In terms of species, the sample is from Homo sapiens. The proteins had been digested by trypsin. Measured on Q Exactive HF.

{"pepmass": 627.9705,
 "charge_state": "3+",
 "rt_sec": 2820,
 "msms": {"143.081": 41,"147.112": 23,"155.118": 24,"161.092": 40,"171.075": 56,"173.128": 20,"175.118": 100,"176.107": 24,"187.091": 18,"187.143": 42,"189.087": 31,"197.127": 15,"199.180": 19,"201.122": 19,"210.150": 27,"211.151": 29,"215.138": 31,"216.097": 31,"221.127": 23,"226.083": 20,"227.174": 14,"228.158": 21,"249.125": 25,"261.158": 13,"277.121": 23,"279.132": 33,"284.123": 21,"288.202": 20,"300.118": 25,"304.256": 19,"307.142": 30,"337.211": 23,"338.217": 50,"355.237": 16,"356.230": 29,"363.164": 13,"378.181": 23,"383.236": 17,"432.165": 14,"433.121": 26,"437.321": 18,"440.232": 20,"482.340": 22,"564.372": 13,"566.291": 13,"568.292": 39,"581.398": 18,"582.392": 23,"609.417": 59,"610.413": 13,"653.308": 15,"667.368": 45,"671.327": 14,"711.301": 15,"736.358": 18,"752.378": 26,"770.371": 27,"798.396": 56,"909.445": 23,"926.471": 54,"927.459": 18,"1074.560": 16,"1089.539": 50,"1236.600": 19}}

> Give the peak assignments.
y1 at 175.118, y3 at 440.232, y4 at 568.292, y5 at 667.368, y6 at 798.396, y7 at 926.471, y8 at 1089.539, y9 at 1236.600, b2 at 189.087, y7-NH3 at 909.445, b2-H2O at 171.075, b3-H2O at 300.118, a2 at 161.092, internal-TNF at 363.164

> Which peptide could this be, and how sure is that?
STELTNFYQMVQQHR
Confidence: confident